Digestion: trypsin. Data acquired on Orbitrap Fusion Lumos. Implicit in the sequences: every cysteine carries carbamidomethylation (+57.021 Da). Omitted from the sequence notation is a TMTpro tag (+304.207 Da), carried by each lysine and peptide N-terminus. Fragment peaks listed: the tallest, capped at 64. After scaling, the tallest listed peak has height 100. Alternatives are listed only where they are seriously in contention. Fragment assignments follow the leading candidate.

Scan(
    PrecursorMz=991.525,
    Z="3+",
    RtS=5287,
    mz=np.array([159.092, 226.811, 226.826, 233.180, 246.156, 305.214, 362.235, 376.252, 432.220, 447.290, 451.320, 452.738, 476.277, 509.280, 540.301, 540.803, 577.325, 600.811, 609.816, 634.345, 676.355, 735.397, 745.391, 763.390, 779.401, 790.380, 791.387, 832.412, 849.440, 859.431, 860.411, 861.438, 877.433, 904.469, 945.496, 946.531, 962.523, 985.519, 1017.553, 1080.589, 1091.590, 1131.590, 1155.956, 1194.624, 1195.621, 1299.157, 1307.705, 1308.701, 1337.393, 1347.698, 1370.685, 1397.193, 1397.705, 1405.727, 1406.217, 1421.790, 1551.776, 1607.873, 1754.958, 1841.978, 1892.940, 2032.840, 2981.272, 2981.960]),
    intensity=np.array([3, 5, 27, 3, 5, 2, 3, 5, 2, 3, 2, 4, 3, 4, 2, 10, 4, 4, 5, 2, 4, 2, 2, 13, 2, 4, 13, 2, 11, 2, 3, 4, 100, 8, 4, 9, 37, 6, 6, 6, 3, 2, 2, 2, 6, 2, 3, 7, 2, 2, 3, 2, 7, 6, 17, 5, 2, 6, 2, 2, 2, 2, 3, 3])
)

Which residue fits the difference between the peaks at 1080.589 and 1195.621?
The gap is 115.032, which matches aspartate (D), residue mass 115.027.

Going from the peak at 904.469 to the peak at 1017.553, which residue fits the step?
The residue mass of leucine or isoleucine (L/I) is 113.084, which matches the gap of 113.084.

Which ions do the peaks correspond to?
* 246.156 = y2+
* 432.220 = y4+
* 1080.589 = y7+
* 540.803 = y7++
* 1195.621 = y8+
* 1308.701 = y9+
* 1421.790 = y10+
* 1607.873 = y11+
* 1754.958 = y12+
* 1841.978 = y13+
* 1091.590 = y16++
* 1299.157 = y20++
* 376.252 = b1+
* 447.290 = b2+
* 676.355 = b4+
* 791.387 = b5+
* 904.469 = b6+
* 1017.553 = b7+
* 1131.590 = b8+
* 1551.776 = b11+
* 1347.698 = b10-H2O+
* 763.390 = a5+
* 985.519 = precursor-H2O+++
* 159.092 = imm W
* 305.214 = tag ion

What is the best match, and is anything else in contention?
- AANDDLLNSFWLLDSEKGEAR, probability 0.99

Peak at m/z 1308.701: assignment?
The identity of the m/z 1308.701 peak is y9+: the last 9 residues (LDSEKGEAR), charge 1+.

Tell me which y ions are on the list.
y2, y4, y7, y8, y9, y10, y11, y12, y13, y16 and y20.

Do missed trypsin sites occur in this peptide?
1 altogether: after K17.